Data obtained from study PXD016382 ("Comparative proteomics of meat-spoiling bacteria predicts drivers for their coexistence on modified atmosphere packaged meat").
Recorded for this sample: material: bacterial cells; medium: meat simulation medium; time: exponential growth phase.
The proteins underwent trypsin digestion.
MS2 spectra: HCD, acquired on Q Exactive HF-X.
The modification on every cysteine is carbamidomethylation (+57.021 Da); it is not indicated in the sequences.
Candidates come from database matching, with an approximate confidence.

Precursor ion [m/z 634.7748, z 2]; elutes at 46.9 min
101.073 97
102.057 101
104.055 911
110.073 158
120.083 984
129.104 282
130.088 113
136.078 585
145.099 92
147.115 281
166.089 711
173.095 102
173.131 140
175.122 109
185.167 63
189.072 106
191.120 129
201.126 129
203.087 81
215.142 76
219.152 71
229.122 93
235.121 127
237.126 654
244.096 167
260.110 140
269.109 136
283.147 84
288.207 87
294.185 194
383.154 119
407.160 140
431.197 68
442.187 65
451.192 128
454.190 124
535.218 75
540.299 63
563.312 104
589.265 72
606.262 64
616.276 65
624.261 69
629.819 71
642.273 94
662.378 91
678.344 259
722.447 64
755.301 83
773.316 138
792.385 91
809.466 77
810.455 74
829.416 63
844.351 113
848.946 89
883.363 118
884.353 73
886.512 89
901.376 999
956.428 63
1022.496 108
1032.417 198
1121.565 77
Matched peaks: 166.089 = y1 | 237.126 = y2 | 269.109 = b2 | 383.154 = b3 | 454.190 = b4 | 642.273 = b6 | 773.316 = b7 | 844.351 = b8 | 901.376 = b9 | 451.192 = b9^2+ | 1032.417 = b10 | 624.261 = b6-H2O | 755.301 = b7-H2O | 883.363 = b9-H2O | 884.353 = b9-NH3 | 442.187 = b9-H2O^2+ | 189.072 = internal-GM | 203.087 = internal-MA | 260.110 = internal-MAG | 104.055 = M immonium | 110.073 = H immonium | 120.083 = F immonium
Best candidate: MHNASTMAGMAF (confident, 99%)
Theoretical neutral mass: 1267.5148 Da | Precursor mass error: +16.0 ppm | Explained intensity: 55% | Backbone bonds with an ion: 9 of 11 | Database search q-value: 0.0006 | Neutral mass: 1267.535 Da | Peptide ends: one end was not made by the enzyme | Residues whose order the peaks leave open: M1-H2, S5-T6